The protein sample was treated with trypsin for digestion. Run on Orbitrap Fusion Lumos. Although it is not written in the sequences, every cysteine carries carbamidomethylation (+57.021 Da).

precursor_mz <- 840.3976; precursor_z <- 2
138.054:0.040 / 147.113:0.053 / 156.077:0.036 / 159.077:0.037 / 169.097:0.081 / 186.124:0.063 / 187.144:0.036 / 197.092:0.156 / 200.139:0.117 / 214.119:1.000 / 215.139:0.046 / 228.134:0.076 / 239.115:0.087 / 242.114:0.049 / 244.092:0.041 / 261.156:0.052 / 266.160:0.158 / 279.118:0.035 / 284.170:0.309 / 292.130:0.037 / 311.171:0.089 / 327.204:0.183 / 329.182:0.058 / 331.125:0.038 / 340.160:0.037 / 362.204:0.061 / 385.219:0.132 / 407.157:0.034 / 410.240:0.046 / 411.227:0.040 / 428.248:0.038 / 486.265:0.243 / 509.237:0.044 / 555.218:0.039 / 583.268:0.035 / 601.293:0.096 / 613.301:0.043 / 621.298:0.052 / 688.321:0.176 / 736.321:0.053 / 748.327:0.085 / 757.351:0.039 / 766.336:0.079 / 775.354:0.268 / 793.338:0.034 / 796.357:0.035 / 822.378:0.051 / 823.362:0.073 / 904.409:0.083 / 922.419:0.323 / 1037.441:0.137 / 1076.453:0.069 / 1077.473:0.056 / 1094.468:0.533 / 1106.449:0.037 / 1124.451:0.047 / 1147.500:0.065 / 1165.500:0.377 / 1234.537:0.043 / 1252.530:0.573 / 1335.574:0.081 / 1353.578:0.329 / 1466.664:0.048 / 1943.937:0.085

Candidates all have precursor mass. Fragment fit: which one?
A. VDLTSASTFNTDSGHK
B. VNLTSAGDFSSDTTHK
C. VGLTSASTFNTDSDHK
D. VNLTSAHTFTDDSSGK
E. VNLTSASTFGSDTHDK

VNLTSAGDFSSDTTHK, labeled B.

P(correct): 0.99
Assigned peaks: 147.113 (y1); 284.170 (y2); 385.219 (y3); 486.265 (y4); 601.293 (y5); 688.321 (y6); 775.354 (y7); 922.419 (y8); 1037.441 (y9); 1094.468 (y10); 1165.500 (y11); 583.268 (y11^2+); 1252.530 (y12); 1353.578 (y13); 1466.664 (y14); 214.119 (b2); 327.204 (b3); 428.248 (b4); 266.160 (y2-H2O); 757.351 (y7-H2O); 904.409 (y8-H2O); 1076.453 (y10-H2O); 1147.500 (y11-H2O); 1234.537 (y12-H2O); 1335.574 (y13-H2O); 197.092 (b2-NH3); 410.240 (b4-H2O); 411.227 (b4-NH3); 186.124 (a2); 159.077 (SA internal); 187.144 (LT-CO internal); 200.139 (NL-CO internal); 215.139 (LT internal); 228.134 (NL internal); 239.115 (TH internal); 244.092 (AGD internal); 311.171 (NLT-H2O internal); 329.182 (NLT internal); 331.125 (SAGD internal); 340.160 (TTH internal); 407.157 (GDFS internal)